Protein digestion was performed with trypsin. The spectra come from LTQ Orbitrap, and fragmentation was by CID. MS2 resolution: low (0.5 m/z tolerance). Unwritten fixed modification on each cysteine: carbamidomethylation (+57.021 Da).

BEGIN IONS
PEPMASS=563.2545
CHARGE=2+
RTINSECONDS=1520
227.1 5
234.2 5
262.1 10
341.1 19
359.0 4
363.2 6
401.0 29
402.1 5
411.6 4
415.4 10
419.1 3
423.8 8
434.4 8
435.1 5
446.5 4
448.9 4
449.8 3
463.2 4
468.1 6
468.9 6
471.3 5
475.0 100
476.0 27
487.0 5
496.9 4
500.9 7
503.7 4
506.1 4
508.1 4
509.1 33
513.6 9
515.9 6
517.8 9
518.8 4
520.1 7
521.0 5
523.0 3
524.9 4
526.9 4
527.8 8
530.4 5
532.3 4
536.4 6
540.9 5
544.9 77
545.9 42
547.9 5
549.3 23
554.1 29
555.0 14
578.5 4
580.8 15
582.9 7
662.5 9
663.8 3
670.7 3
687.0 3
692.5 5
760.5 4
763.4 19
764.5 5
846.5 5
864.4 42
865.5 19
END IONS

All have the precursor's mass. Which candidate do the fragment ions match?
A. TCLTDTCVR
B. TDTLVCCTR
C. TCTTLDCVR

Option C: TCTTLDCVR. b and y ions matched in the spectrum: 5 for A, 1 for B and 8 for C.

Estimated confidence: high, 99%
Fragment assignments: a2 (234.2), b2 (262.1), b3 (363.2), y3 (434.4), y4-NH3 (532.3), y4 (549.3), precursor-H2O²⁺ (554.1), y5 (662.5), b6 (692.5), y6 (763.4), y6 M+1 (764.5), y7-H2O (846.5), y7 (864.4), y7 M+1 (865.5)